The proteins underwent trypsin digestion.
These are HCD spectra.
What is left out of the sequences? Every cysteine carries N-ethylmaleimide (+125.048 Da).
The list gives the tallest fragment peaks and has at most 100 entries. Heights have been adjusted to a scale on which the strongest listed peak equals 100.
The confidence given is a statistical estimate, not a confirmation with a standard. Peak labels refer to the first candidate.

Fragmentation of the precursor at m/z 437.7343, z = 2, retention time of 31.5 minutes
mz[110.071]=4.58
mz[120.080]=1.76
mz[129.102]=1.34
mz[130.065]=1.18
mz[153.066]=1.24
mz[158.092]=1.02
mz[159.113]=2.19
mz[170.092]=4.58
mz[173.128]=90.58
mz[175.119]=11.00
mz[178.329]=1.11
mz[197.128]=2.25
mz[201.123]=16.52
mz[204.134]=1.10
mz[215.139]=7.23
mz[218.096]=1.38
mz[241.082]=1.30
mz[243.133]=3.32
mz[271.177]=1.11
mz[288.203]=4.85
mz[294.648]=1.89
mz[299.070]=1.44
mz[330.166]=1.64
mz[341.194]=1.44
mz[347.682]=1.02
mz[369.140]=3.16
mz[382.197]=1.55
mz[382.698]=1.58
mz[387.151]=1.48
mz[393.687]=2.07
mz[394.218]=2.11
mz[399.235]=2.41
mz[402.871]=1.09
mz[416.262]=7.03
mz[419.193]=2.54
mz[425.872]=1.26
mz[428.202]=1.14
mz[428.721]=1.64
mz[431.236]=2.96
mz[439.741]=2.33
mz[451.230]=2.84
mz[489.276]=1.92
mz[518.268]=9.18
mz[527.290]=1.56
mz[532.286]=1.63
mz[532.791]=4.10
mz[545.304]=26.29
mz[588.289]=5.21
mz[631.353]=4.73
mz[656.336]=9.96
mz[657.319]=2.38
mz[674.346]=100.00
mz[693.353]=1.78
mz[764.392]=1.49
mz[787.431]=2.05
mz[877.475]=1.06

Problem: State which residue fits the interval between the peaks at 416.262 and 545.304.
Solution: gap=129.042; residue=glutamate (E); residue mass=129.043

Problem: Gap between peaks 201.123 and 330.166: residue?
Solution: The residue mass of glutamate (E) is 129.043, which matches the gap of 129.043.

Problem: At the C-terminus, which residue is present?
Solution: Arginine, symbol R.

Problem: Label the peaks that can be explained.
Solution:
158.09	y1-NH3+
173.13	a2+
175.12	y1+
201.12	b2+
215.14	int LE-CO
243.13	int LE
271.18	y2-NH3+
288.20	y2+
330.17	b3+
369.14	int EEQ-H2O
387.15	int EEQ
394.22	y6++
399.24	y3-NH3+
416.26	y3+
527.29	y4-H2O+
545.30	y4+
656.34	y5-H2O+
657.32	y5-NH3+
674.35	y5+
787.43	y6+

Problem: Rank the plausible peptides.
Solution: SLEEQLR (prob. 0.85); else SLEEQIR (prob. 0.10)
Leucine and isoleucine cannot be told apart here.

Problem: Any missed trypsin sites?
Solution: No site was missed.